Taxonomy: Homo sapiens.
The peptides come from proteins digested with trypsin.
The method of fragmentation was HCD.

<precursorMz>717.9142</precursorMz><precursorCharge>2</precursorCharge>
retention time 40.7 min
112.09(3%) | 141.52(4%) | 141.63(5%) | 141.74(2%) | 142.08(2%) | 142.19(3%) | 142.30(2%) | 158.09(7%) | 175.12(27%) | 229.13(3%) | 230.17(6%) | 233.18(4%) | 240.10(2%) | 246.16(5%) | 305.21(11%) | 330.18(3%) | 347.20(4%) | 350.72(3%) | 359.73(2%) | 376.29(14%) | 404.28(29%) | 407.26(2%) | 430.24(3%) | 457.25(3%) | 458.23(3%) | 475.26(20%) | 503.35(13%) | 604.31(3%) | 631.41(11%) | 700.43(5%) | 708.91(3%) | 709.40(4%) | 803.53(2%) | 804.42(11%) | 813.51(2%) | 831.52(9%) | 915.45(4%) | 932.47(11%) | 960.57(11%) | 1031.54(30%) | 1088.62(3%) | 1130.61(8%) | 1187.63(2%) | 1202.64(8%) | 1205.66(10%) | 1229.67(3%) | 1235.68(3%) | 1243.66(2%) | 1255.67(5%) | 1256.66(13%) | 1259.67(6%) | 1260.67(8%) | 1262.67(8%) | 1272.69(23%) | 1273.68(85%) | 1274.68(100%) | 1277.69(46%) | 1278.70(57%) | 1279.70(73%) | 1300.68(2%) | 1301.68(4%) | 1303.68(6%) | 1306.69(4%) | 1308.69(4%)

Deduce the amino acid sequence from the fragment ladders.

For the precursor at m/z 717.9142 in charge state 2+, the neutral mass is 1433.814 Da.

Series: y; read from: C-terminus; start: water plus a proton (19.018):
y1 175.12: +156.10 = R
y2 246.16: +71.04 = A
y3 347.20: +101.04 = T
y4 475.26: +128.06 = Q
y5 604.31: +129.05 = E
y7 804.42: +200.11 = tentatively L/I + S, or T + V, order unknown
y8 932.47: +128.05 = Q
y9 1031.54: +99.07 = V
Interval from the last y ion to the full peptide (MH+): 403.28 = V with the terminal +304.21

b ladder, read from the N-terminal end, beginning with a proton (1.007):
b1 404.28: +403.27 = V with the terminal +304.21
b2 503.35: +99.07 = V
b3 631.41: +128.06 = Q
b5 831.52: +200.11 = tentatively L/I + S, or T + V, order unknown
b6 960.57: +129.05 = E
b7 1088.62: +128.05 = Q
Gap from the last b ion to MH+ - H2O: 328.19 = unidentified residues

These singly charged ions give only part of the sequence: [+304.2071]-VVQ{200.11}EQTAR.

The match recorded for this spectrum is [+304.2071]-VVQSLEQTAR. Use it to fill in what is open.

SL accounts for the 200.11 gap (calc. 200.116).
The peptide's calculated mass is 1433.816 Da.

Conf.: almost certain, 99%
Ion assignments:
- 1031.54: y_9
- 404.28: b_1
- 175.12: y_1
- 475.26: y_4
- 376.29: a_1
- 503.35: b_2
- 631.41: b_3
- 932.47: y_8
- 960.57: b_6
- 804.42: y_7
- 305.21: intact tag
- 831.52: b_5
- 158.09: y_1-NH3
- 246.16: y_2
- 700.43: b_4-H2O
- 709.40: p-NH3^2
- 915.45: y_8-NH3
- 347.20: y_3
- 1088.62: b_7
- 229.13: y_2-NH3
- 112.09: imm(R-NH3)
- 604.31: y_5
- 330.18: y_3-NH3
- 708.91: p-H2O^2
- 457.25: y_4-H2O
- 813.51: b_5-H2O
- 803.53: a_5